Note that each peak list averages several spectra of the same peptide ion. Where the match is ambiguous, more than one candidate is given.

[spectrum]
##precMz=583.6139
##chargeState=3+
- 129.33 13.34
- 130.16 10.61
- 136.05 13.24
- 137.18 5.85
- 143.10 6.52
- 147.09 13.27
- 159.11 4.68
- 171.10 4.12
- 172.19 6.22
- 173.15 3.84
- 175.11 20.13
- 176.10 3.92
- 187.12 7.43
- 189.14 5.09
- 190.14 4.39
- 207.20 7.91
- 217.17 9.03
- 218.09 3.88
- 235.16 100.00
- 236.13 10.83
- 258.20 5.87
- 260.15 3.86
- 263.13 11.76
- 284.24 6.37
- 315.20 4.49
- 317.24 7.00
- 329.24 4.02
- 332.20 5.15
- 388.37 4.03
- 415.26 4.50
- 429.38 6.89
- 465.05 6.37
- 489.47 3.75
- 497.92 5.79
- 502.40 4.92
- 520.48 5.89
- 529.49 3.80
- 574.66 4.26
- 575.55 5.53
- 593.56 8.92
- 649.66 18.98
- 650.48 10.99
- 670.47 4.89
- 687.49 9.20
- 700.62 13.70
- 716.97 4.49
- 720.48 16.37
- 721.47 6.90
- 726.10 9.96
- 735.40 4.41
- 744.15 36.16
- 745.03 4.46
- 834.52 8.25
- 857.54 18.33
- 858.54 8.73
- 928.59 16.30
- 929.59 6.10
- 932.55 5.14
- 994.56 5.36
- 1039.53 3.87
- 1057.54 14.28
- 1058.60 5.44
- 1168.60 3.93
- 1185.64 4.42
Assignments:
147.09 → y1 +K
317.24 → y3 +GL
388.37 → y4 +A
489.47 → y5 +T
720.48 → y7 +AC(+57.02)
857.54 → y8 +H
429.38 → y8^2
928.59 → y9 +A
1057.54 → y10 +E
529.49 → y10^2
1185.64 → y11 +Q
593.56 → y11^2
649.66 → y12^2 +L
700.62 → y13^2 +T
744.15 → y14^2 +S
263.13 → b2 +DF
716.97 → b13^2
1039.53 → y10-H2O
1168.60 → y11-NH3
332.20 → b3-H2O
235.16 → a2
721.47 → y7+i
858.54 → y8+i
929.59 → y9+i
1058.60 → y10+i
Candidate: DFSTLQEAHAC(+57.02)TAGLK
ID confidence: confident, 99%
Monoisotopic mass: 1747.8199 Da; Backbone bonds with an ion: 12 of 15

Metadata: Sampled organism(s): Zea mays. Tandem mass spectra were obtained by HCD. MS2 resolution: low (0.5 m/z tolerance).